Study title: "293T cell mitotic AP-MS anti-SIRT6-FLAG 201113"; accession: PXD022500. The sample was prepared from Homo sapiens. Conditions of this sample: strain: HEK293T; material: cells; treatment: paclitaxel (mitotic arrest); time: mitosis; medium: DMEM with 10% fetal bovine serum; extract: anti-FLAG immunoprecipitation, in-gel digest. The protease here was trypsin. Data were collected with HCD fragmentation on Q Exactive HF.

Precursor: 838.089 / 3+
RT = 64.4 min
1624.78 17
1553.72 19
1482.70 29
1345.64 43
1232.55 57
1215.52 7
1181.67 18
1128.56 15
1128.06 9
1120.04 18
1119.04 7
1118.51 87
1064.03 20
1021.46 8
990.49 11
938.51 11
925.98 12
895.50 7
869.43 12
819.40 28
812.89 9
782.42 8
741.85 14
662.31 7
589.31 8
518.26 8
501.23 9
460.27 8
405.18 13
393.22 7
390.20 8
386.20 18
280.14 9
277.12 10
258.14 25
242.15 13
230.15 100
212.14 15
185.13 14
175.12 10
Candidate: (+57.02)-SLQFELIAAHLNPSDTEEWVR
P(correct): 55%
Alternative assignments: none close
Neutral mass: 2511.245 Da
Labelled peaks: y1 = 175.12 | y3 = 460.27 | y4 = 589.31 | y6 = 819.40 | y8 = 1021.46 | y9 = 1118.51 | y10 = 1232.55 | y11 = 1345.64 | y12 = 1482.70 | y12²⁺ = 741.85 | y13 = 1553.72 | y14 = 1624.78 | y14²⁺ = 812.89 | y15²⁺ = 869.43 | y16²⁺ = 925.98 | y17²⁺ = 990.49 | y18²⁺ = 1064.03 | y19²⁺ = 1128.06 | b2 = 258.14 | b3 = 386.20 | b5 = 662.31 | b19²⁺ = 1120.04 | y10-NH3 = 1215.52 | a2 = 230.15 | internal-IA = 185.13 | internal-LQ = 242.15 | internal-FE = 277.12 | internal-AAH = 280.14 | internal-FEL = 390.20 | internal-IAAH = 393.22 | internal-QFE = 405.18 | internal-LQFE = 518.26 | y19²⁺+i = 1128.56